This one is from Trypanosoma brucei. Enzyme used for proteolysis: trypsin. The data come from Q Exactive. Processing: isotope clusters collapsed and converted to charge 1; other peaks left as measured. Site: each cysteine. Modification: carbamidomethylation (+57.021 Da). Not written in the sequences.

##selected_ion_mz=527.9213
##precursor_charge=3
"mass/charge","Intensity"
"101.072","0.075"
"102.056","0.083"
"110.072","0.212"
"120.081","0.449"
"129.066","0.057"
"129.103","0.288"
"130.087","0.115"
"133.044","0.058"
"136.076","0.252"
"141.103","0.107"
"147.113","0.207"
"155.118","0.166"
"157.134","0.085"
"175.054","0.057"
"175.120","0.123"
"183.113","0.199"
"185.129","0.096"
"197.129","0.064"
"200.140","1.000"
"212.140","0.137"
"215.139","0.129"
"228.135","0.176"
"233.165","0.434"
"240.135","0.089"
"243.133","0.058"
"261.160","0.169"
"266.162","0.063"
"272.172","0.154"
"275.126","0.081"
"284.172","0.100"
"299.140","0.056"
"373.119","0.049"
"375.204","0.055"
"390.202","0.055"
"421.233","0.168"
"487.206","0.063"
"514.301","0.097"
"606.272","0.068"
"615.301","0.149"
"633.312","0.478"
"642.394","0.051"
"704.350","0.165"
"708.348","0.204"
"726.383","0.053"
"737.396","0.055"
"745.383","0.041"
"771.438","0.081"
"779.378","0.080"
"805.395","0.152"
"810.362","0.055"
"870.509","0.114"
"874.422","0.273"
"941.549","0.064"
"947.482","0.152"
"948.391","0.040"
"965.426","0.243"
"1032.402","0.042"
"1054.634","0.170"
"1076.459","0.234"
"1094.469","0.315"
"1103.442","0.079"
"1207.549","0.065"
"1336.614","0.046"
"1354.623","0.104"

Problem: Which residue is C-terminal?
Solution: Lysine [K].

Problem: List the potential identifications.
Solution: NIFIECTAPDHHK
Probability correct: 99%
Other contenders: nothing close

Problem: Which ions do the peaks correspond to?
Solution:
y1: 147.11
y2: 284.17
y3: 421.23
y5: 633.31
y6: 704.35
y7: 805.40
y8: 965.43
y9: 1094.47
y10: 1207.55
y11: 1354.62
b2: 228.14
b3: 375.20
y1-H2O: 129.10
y1-NH3: 130.09
y2-H2O: 266.16
y5-H2O: 615.30
y9-H2O: 1076.46
y11-H2O: 1336.61
a2: 200.14
int(IE-CO): 215.14
int(IF-CO): 233.17
int(IE): 243.13
int(IF): 261.16
int(HH): 275.13
int(FIE): 390.20
int(PDHH): 487.21
imm. E: 102.06
imm. H: 110.07
imm. F: 120.08
imm. C(cam): 133.04

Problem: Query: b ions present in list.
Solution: b2 and b3.

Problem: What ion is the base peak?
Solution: The identity of the m/z 200.140 peak is a2: the first 2 residues (NI), charge 1+, minus CO.